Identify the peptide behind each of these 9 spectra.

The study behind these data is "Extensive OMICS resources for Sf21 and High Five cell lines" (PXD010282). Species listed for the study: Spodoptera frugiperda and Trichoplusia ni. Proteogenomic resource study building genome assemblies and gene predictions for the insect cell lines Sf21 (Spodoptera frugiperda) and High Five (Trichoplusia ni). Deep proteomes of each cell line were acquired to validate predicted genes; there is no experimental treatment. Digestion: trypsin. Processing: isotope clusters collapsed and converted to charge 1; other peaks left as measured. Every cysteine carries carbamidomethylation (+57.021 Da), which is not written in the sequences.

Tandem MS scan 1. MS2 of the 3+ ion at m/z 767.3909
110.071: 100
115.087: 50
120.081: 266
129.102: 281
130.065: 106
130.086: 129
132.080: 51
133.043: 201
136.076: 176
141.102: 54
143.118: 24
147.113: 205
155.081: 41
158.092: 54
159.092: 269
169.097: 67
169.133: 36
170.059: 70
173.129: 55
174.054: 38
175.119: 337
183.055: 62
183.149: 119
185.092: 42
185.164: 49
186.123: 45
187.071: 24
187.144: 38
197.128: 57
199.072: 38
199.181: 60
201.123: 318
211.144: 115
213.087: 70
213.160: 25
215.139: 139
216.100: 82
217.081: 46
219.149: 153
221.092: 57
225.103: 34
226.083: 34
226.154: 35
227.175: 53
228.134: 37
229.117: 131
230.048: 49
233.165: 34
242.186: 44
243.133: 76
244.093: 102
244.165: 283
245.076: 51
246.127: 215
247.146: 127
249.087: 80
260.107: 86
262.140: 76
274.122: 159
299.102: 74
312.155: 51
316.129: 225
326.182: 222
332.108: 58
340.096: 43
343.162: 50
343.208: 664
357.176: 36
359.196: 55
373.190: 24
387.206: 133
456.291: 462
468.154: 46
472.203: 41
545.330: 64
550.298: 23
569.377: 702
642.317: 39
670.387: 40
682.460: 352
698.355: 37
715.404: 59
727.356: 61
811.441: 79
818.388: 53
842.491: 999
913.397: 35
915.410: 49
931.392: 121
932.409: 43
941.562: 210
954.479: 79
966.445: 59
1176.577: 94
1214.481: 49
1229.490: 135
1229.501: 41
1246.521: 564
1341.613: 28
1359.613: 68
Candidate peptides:
#1 WELKDENSEDLVCILIPAR [high]
Formula: C101H162N26O33S; Mass error: -0.4 ppm; Intensity explained: 63%; Organism: Spodoptera frugiperda; Residues whose order the peaks leave open: W1-E2, L3-D10, P17-A18
Annotated peaks:
133.043	immonium C(cam)
141.102	PA-CO internal
158.092	y1-NH3
159.092	immonium W
169.097	PA internal
175.119	y1
183.149	IP-CO internal
185.164	LV-CO internal
199.072	SE-H2O internal
199.181	IL-CO internal
201.123	DL-CO internal
211.144	IP internal
213.160	LV internal
215.139	EL-CO internal
216.100	EN-CO internal
217.081	SE internal
226.083	EN-H2O internal
227.175	IL internal
229.117	DL internal
242.186	LK internal
243.133	EL internal
244.093	EN internal
245.076	DE internal
246.127	CI-CO internal
260.107	VC internal
274.122	CI internal
316.129	b2
326.182	y3-NH3
332.108	SED internal
343.208	y3
373.190	LVC internal
387.206	CIL internal
456.291	y4
569.377	y5
682.460	y6
842.491	y7
941.562	y8
1229.501	b10-NH3
1246.521	b10
1359.613	b11

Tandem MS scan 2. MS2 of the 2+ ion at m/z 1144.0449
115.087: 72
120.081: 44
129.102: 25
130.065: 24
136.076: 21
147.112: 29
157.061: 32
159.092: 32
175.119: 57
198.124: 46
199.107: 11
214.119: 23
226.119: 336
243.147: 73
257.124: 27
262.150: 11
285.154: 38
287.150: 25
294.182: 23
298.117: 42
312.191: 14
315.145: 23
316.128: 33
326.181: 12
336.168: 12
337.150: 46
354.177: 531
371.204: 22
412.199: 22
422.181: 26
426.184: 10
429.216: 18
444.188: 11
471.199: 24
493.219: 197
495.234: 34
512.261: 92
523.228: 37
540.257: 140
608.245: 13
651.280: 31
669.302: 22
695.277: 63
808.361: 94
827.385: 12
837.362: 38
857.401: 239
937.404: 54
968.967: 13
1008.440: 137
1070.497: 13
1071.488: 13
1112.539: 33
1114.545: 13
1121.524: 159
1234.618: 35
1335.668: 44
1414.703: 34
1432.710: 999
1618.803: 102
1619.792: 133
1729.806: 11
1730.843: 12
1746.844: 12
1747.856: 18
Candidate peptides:
#1 EWPQQWPTLLAELSDACSR [high]
Formula: C101H151N27O32S; Mass error: +0.6 ppm; Intensity explained: 75%; Residues whose order the peaks leave open: E1-W2, P3-Q4
Annotated peaks:
159.092	immonium W
175.119	y1
198.124	PQ-CO internal
199.107	PT internal
226.119	PQ internal
257.124	QQ internal
262.150	y2
287.150	QW-CO internal
294.182	PTL-H2O internal
298.117	b2-H2O
312.191	PTL internal
315.145	QW internal
316.128	b2
354.177	PQQ internal
412.199	WPQ internal
422.181	y3
493.219	y4
523.228	b4-H2O
540.257	WPQQ internal
608.245	y5
669.302	b5
695.277	y6
808.361	y7
837.362	b6-H2O
937.404	y8
1008.440	y9
1121.524	y10
1234.618	y11
1335.668	y12
1414.703	y13-H2O
1432.710	y13
1618.803	y14
1729.806	y15-NH3
1746.844	y15
1747.856	y15 13C

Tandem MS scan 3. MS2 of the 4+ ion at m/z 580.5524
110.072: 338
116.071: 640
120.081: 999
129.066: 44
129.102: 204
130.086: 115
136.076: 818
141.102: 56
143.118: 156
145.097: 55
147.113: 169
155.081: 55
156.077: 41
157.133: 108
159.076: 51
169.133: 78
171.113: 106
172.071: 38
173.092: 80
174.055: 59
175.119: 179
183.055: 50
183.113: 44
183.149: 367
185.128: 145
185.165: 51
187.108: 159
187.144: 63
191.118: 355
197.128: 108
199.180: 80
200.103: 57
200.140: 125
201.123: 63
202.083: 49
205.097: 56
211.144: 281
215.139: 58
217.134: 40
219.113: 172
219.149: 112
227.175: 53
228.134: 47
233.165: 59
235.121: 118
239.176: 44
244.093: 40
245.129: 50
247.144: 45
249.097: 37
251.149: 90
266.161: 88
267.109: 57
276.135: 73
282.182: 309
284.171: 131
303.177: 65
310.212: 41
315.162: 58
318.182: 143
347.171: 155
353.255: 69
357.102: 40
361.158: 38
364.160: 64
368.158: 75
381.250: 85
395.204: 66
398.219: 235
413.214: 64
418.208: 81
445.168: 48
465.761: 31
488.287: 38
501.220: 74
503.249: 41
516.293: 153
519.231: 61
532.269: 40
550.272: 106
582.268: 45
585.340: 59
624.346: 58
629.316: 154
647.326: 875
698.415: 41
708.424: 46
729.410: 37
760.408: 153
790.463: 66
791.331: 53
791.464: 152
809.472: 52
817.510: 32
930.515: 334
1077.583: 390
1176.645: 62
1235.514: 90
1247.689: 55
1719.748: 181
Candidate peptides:
#1 AFQASNGDAPLAVFGLLPHEHK [high]
Formula: C106H159N29O30; Mass error: -0.1 ppm; Intensity explained: 47%; Residues whose order the peaks leave open: A1-F2, S5-D8, P10-L11, G15-L16
Annotated peaks:
110.072	immonium H
120.081	immonium F
129.102	y1-H2O
130.086	y1-NH3
147.113	y1
191.118	a2
219.113	b2
244.093	GDA internal
266.161	y2-H2O
282.182	APL internal
284.171	y2
315.162	y5-H2O^2
318.182	AVF internal
347.171	b3
364.160	PHE internal
381.250	PLAV internal
395.204	y3-H2O
413.214	y3
418.208	b4
465.761	y8^2
501.220	PHEH internal
550.272	y4
585.340	PLAVFG internal
624.346	y11^2
629.316	y5-H2O
647.326	y5
729.410	y13^2
760.408	y6
791.331	b8
930.515	y8
1077.583	y9
1176.645	y10
1247.689	y11

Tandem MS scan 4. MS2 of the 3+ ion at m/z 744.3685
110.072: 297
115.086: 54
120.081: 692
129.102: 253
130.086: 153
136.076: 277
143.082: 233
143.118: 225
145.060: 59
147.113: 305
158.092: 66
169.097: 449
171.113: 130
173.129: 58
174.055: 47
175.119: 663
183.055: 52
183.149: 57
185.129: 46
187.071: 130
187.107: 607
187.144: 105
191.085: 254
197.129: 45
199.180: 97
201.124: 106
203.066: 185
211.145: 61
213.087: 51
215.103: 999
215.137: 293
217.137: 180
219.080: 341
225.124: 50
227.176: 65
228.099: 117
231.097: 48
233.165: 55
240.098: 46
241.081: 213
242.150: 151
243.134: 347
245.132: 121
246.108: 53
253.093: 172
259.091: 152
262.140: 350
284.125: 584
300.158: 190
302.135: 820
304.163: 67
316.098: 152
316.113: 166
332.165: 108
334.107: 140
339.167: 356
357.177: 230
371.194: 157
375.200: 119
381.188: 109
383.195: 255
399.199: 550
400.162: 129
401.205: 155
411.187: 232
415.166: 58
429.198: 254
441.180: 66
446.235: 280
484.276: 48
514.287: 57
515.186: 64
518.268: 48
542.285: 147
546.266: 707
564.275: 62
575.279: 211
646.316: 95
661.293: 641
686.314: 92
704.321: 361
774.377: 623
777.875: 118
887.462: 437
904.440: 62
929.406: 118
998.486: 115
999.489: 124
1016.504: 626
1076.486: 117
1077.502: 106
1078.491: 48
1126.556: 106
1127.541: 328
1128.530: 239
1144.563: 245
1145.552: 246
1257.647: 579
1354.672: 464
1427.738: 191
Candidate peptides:
#1 VDSMIEEGLIQELLDFHDK [high]
Formula: C98H155N23O34S; Mass error: +0.4 ppm; Intensity explained: 64%; Residues whose order the peaks leave open: V1-D2, M4-L9, D15-F16
Annotated peaks:
110.072	immonium H
120.081	immonium F
129.102	y1-H2O
130.086	y1-NH3
143.118	GL-CO internal
147.113	y1
171.113	GL internal
187.071	EG internal
187.107	a2
191.085	SM-CO internal
199.180	LI-CO internal
203.066	DS internal
215.103	b2
215.137	IE-CO internal
217.137	MI-CO internal
219.080	SM internal
225.124	IE-H2O internal
227.176	LI internal
231.097	EE-CO internal
241.081	EE-H2O internal
242.150	IQ internal
243.134	IE internal
245.132	MI internal
253.093	HD internal
259.091	EE internal
262.140	y2
284.125	b3-H2O
300.158	EGL internal
302.135	b3
316.098	DSM-H2O internal
316.113	EEG internal
332.165	SMI internal
334.107	DSM internal
371.194	IQE internal
381.188	y3-H2O
399.199	y3
400.162	DFH internal
415.166	b4-H2O
429.198	IEEG internal
484.276	LIQE internal
515.186	DFHD internal
564.275	y9-NH3^2
661.293	y5
774.377	y6
887.462	y7
998.486	y8-H2O
999.489	y8-H2O 13C
1016.504	y8
1126.556	y9-H2O
1127.541	y9-NH3
1144.563	y9
1257.647	y10

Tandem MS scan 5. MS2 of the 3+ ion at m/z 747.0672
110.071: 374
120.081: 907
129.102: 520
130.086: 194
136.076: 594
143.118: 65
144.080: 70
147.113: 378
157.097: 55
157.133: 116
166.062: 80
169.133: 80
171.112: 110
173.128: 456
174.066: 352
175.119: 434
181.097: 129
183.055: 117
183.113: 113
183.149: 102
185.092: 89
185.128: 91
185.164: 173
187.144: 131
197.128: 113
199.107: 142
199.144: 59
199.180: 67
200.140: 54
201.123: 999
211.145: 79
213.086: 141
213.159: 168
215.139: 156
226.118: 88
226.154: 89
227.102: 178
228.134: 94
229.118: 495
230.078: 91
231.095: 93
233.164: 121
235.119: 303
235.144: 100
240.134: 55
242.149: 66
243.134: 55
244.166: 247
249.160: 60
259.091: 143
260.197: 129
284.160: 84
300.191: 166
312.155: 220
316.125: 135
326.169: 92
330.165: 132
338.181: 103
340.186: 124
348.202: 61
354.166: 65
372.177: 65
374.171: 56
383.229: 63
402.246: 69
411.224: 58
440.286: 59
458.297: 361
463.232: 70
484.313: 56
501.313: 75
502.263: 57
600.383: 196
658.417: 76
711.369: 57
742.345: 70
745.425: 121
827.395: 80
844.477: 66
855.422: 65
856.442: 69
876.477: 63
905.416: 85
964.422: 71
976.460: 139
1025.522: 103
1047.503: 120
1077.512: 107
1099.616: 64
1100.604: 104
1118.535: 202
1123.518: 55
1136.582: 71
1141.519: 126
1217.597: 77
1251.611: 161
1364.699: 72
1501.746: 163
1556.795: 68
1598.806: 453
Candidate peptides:
#1 VETVVLPHLDYEADSLPTIK [high]
Formula: C102H163N23O33; Mass error: +0.6 ppm; Intensity explained: 39%; Organism: Spodoptera frugiperda; Residues whose order the peaks leave open: V1-E2, Y11-E12, A13-D14, S15-L16, P17-T18
Annotated peaks:
110.071	immonium H
129.102	y1-H2O
130.086	y1-NH3
136.076	immonium Y
147.113	y1
201.123	a2
229.118	b2
260.197	y2
300.191	TVV internal
312.155	b3-H2O
330.165	b3
348.202	LPH internal
411.224	b4-H2O
440.286	y4-H2O
458.297	y4
463.232	PHLD internal
658.417	y6
844.477	y8
856.442	y15^2
1136.582	y10
1251.611	y11
1364.699	y12
1501.746	y13
1598.806	y14

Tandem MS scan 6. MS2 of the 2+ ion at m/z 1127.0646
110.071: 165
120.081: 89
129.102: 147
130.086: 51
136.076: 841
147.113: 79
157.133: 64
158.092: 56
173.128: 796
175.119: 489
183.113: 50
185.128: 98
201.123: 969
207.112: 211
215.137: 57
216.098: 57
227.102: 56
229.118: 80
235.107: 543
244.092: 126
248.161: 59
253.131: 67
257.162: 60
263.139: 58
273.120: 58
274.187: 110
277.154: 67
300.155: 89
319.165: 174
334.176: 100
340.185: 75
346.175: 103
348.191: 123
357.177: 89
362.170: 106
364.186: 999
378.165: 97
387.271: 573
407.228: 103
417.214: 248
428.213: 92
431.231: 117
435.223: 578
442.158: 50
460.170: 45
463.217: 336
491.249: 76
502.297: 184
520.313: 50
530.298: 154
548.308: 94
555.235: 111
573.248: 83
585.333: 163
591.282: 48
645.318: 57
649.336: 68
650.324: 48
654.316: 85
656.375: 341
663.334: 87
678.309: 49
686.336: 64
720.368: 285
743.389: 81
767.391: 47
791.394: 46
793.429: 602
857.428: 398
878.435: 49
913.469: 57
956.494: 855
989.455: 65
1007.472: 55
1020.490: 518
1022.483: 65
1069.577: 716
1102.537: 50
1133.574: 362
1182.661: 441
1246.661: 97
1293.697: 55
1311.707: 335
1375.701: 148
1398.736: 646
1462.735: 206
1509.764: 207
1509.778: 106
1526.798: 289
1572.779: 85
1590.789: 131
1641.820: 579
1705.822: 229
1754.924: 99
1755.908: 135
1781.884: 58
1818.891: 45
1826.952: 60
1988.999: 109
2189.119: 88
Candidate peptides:
#1 TVYALDQSEIIYHAM[+15.9949]DIVR [high]
Formula: C100H157N25O32S; Mass error: -0.0 ppm; Intensity explained: 85%; Residues whose order the peaks leave open: T1-V2
Annotated peaks:
110.071	immonium H
136.076	immonium Y
157.133	AL-CO internal
158.092	y1-NH3
173.128	a2
175.119	y1
183.113	b2-H2O
185.128	AL internal
201.123	b2
207.112	YA-CO internal
216.098	QS internal
229.118	LD internal
235.107	YA internal
244.092	DQ internal
257.162	y2-NH3
263.139	VY internal
274.187	y2
277.154	IY internal
300.155	ALD internal
334.176	VYA internal
346.175	b3-H2O
348.191	YAL internal
357.177	LDQ internal
364.186	b3
387.271	y3
407.228	a4
417.214	b4-H2O
428.213	ALDQ internal
435.223	b4
460.170	DQSE internal
463.217	YALD internal
502.297	y4
520.313	a5
530.298	b5-H2O
548.308	b5
585.333	y5-CH4SO
645.318	b6-H2O
649.336	y5
656.375	y6-CH4SO
663.334	b6
720.368	y6
791.394	b7
793.429	y7-CH4SO
857.428	y7
956.494	y8-CH4SO
989.455	b9-H2O
1007.472	b9
1020.490	y8
1069.577	y9-CH4SO
1102.537	b10-H2O
1133.574	y9
1182.661	y10-CH4SO
1246.661	y10
1311.707	y11-CH4SO
1375.701	y11
1398.736	y12-CH4SO
1462.735	y12
1526.798	y13-CH4SO
1572.779	y13-H2O
1590.789	y13
1641.820	y14-CH4SO
1705.822	y14
1818.891	y15
1988.999	y17-CH4SO

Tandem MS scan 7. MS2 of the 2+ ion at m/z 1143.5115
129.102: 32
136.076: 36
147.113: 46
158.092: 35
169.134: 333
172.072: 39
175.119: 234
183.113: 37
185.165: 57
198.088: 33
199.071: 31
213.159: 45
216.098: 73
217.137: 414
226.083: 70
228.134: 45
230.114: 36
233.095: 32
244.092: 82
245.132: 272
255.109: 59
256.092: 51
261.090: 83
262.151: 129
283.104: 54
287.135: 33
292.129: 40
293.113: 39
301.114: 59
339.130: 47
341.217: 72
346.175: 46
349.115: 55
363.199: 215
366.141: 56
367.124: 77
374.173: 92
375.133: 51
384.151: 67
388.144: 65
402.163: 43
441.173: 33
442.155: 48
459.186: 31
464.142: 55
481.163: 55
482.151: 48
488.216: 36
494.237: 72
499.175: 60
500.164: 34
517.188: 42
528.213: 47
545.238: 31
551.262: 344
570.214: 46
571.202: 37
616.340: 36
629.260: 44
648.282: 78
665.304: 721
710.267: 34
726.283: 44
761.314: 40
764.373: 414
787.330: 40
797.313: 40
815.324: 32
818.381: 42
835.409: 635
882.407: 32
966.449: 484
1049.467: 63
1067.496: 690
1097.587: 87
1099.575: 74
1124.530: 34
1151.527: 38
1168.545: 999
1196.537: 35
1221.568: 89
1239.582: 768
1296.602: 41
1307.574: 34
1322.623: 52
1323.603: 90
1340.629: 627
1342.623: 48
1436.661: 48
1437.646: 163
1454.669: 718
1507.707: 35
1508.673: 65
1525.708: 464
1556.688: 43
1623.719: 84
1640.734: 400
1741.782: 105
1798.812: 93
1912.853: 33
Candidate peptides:
#1 LMENGTDANTATTMAVNGMTSR [high]
Formula: C89H152N28O36S3; Mass error: -0.1 ppm; Intensity explained: 81%; Residues whose order the peaks leave open: L1-M2
Annotated peaks:
158.092	y1-NH3
172.072	NG internal
175.119	y1
198.088	NT-H2O internal
216.098	NT internal
217.137	a2
226.083	EN-H2O internal
233.095	TM internal
244.092	EN internal
245.132	b2
261.090	ME internal
262.151	y2
283.104	ENG-H2O internal
287.135	ANT internal
301.114	ENG internal
363.199	y3
374.173	b3
375.133	MEN internal
388.144	NGTD internal
402.163	ENGT internal
488.216	b4
494.237	y4
528.213	b5-NH3
545.238	b5
551.262	y5
629.260	b6-NH3
648.282	y6-NH3
665.304	y6
761.314	b7
764.373	y7
815.324	b8-NH3
818.381	y8-NH3
835.409	y8
966.449	y9
1067.496	y10
1151.527	y11-NH3
1168.545	y11
1221.568	y12-H2O
1239.582	y12
1322.623	y13-H2O
1323.603	y13-NH3
1340.629	y13
1436.661	y14-H2O
1437.646	y14-NH3
1454.669	y14
1507.707	y15-H2O
1508.673	y15-NH3
1525.708	y15
1623.719	y16-NH3
1640.734	y16
1741.782	y17
1798.812	y18
1912.853	y19

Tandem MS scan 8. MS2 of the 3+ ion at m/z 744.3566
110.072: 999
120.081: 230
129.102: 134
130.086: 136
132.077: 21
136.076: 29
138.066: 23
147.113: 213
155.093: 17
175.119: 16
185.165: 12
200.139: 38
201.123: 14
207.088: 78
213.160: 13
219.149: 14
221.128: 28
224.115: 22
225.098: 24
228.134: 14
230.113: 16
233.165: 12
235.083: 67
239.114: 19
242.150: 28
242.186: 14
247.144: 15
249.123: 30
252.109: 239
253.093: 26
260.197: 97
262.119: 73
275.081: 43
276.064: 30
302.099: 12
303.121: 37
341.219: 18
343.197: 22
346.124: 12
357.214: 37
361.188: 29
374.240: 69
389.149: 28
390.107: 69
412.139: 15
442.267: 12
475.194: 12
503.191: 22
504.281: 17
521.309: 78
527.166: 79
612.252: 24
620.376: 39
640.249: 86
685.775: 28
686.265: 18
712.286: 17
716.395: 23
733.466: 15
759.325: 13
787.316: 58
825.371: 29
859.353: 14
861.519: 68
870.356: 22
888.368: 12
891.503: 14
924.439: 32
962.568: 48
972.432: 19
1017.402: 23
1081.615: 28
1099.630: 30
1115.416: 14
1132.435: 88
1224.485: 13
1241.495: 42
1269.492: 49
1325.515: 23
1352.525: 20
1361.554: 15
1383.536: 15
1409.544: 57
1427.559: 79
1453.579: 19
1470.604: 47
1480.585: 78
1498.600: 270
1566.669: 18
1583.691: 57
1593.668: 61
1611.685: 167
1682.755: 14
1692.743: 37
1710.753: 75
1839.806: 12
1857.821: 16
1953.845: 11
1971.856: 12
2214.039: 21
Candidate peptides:
#1 HNCDIFTEDHTGAIVFNIK [high]
Formula: C98H147N27O31S; Mass error: +0.1 ppm; Intensity explained: 89%; Residues whose order the peaks leave open: H1-N2
Annotated peaks:
110.072	immonium H
120.081	immonium F
129.102	y1-H2O
130.086	y1-NH3
147.113	y1
185.165	IV-CO internal
200.139	NI-CO internal
213.160	IV internal
219.149	VF-CO internal
221.128	FT-CO internal
224.115	a2
225.098	DH-CO internal
228.134	NI internal
230.113	TGA internal
235.083	b2-NH3
239.114	HT internal
242.150	GAI internal
242.186	y2-H2O
247.144	VF internal
249.123	FT internal
252.109	b2
253.093	DH internal
260.197	y2
262.119	FN internal
275.081	NC internal
276.064	CD internal
341.219	GAIV internal
343.197	TGAI internal
346.124	TED internal
357.214	y3-NH3
361.188	VFN internal
374.240	y3
389.149	CDI internal
390.107	NCD internal
412.139	b3
503.191	NCDI internal
504.281	y4-NH3
521.309	y4
527.166	b4
612.252	a5
620.376	y5
640.249	b5
685.775	b11^2
733.466	y6
759.325	a6
787.316	b6
861.519	y8
870.356	b7-H2O
888.368	b7
962.568	y9
1017.402	b8
1081.615	y10-H2O
1099.630	y10
1115.416	b9-NH3
1132.435	b9
1241.495	a10
1269.492	b10
1352.525	b11-H2O
1409.544	b12-H2O
1427.559	b12
1470.604	a13
1480.585	b13-H2O
1498.600	b13
1583.691	a14
1593.668	b14-H2O
1611.685	b14
1682.755	a15
1692.743	b15-H2O
1710.753	b15
1839.806	b16-H2O
1857.821	b16
1953.845	b17-H2O
1971.856	b17

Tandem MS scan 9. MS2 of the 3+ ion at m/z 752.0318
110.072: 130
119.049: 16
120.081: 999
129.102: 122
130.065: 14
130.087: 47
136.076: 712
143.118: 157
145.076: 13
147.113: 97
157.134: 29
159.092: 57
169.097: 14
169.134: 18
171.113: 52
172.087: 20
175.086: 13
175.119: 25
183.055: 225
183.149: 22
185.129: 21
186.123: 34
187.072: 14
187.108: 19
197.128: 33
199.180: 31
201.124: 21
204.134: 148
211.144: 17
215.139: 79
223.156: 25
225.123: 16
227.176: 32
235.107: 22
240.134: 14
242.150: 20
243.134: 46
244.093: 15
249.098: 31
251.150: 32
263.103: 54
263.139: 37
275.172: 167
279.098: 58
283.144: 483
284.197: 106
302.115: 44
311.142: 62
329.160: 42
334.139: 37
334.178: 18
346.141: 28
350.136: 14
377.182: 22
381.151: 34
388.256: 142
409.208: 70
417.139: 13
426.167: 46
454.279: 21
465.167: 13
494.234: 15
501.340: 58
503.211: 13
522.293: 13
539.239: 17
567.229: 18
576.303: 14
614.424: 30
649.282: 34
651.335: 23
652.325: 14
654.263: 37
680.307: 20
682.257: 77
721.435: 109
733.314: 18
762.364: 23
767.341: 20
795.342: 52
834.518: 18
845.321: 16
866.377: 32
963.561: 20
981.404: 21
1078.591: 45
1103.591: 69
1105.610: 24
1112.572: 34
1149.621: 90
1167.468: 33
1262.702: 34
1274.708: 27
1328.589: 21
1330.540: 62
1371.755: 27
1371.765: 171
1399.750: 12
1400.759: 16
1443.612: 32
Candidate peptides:
#1 FYDWDQHIADEGYLILAGK [high]
Formula: C106H148N24O31; Mass error: -0.3 ppm; Intensity explained: 62%; Residues whose order the peaks leave open: F1-Y2, W4-Q6, A9-D10, E11-Y13
Annotated peaks:
110.072	immonium H
120.081	immonium F
129.102	y1-H2O
130.087	y1-NH3
136.076	immonium Y
147.113	y1
157.134	IA-CO internal
159.092	immonium W
185.129	IA internal
186.123	y2-H2O
187.072	AD internal
187.108	y2-NH3
199.180	LI-CO internal
204.134	y2
223.156	HI-CO internal
227.176	LI internal
242.150	LAG internal
244.093	DQ internal
251.150	HI internal
275.172	y3
279.098	YD internal
283.144	a2
302.115	DW internal
311.142	b2
334.178	GYL internal
350.136	EGY internal
381.151	DQH internal
388.256	y4
417.139	DWD internal
426.167	b3
494.234	DQHI internal
501.340	y5
567.229	WDQH internal
614.424	y6
963.561	y9
1149.621	y11
1262.702	y12
1399.750	y13
1400.759	y13 13C